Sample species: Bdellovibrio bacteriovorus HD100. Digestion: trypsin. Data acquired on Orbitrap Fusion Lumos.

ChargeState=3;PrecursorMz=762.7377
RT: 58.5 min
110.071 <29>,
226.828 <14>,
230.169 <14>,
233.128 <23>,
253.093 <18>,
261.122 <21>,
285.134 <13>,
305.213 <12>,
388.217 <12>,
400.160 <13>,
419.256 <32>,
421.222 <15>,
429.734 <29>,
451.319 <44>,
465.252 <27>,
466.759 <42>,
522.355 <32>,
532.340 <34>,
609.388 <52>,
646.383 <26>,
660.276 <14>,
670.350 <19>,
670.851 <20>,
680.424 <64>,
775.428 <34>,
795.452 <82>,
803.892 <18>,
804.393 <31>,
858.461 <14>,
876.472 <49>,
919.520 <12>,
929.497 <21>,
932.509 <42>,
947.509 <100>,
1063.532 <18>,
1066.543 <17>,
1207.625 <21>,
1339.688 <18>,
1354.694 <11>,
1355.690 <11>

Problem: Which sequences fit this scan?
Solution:
* [TMTpro]-NINETAPYFHDASAK[TMTpro] (near certain)

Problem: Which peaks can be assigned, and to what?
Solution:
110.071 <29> imm(H),
226.828 <14> unknown,
230.169 <14> unknown,
233.128 <23> int. PY-28,
253.093 <18> int. HD,
261.122 <21> int. PY,
285.134 <13> int. FH,
305.213 <12> whole tag,
388.217 <12> unknown,
400.160 <13> int. FHD,
419.256 <32> b1,
421.222 <15> unknown,
429.734 <29> unknown,
451.319 <44> y1,
465.252 <27> unknown,
466.759 <42> y6^2+,
522.355 <32> y2,
532.340 <34> b2,
609.388 <52> y3,
646.383 <26> b3,
660.276 <14> int. PYFHD,
670.350 <19> y9^2+,
670.851 <20> y9^2+ iso1,
680.424 <64> y4,
775.428 <34> b4,
795.452 <82> y5,
803.892 <18> b11^2+,
804.393 <31> b11^2+ iso1,
858.461 <14> b5-18,
876.472 <49> b5,
919.520 <12> a6,
929.497 <21> b6-18,
932.509 <42> y6,
947.509 <100> b6,
1063.532 <18> unknown,
1066.543 <17> unknown,
1207.625 <21> b8,
1339.688 <18> y9,
1354.694 <11> b9,
1355.690 <11> b9 iso1

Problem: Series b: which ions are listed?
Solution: b1, b2, b3, b4, b5, b6, b8, b9 and b11.

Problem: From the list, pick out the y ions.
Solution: y1, y2, y3, y4, y5, y6 and y9.

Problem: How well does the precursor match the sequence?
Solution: With a calculated m/z of 762.7385, the error comes to -1.1 ppm.

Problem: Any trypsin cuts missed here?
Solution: It has none.